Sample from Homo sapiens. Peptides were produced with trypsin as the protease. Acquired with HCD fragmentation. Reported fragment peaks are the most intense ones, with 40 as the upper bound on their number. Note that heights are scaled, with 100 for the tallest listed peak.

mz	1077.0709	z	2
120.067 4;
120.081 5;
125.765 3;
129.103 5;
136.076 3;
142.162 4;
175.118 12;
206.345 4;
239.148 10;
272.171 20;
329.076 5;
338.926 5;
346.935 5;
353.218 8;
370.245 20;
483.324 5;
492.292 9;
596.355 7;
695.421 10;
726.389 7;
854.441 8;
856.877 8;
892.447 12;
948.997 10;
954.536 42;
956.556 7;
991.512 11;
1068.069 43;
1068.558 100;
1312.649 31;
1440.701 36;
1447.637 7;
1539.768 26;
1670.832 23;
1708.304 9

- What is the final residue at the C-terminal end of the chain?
  Arginine [R].

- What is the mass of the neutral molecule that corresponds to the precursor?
  First m/z − 1.00728, then × 2: 2152.127 Da.

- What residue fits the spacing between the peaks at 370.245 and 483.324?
  Measured gap 113.079 versus residue mass 113.084: a match to leucine or isoleucine (L/I).

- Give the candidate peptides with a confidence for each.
  * QKILMVQSFSHQYAGIFR (0.99)

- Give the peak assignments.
  immonium F 120.081, immonium Y 136.076, y1 175.118, b2-H2O 239.148, b3-NH3 353.218, b3 370.245, b4 483.324, y4 492.292, b5-H2O 596.355, b6-H2O 695.421, y6 726.389, y7 854.441, y15^2 892.447, y16^2 948.997, y8 991.512, precursor-H2O^2 1068.069, precursor-NH3^2 1068.558, y11 1312.649, y12 1440.701, y13 1539.768, y14 1670.832

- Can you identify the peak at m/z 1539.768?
  m/z 1539.768 is identified as y13, representing the last 13 residues (VQSFSHQYAGIFR), charge 1+.

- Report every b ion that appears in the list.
  b3 and b4.

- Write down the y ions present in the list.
  y1, y4, y6, y7, y8, y11, y12, y13, y14, y15 and y16.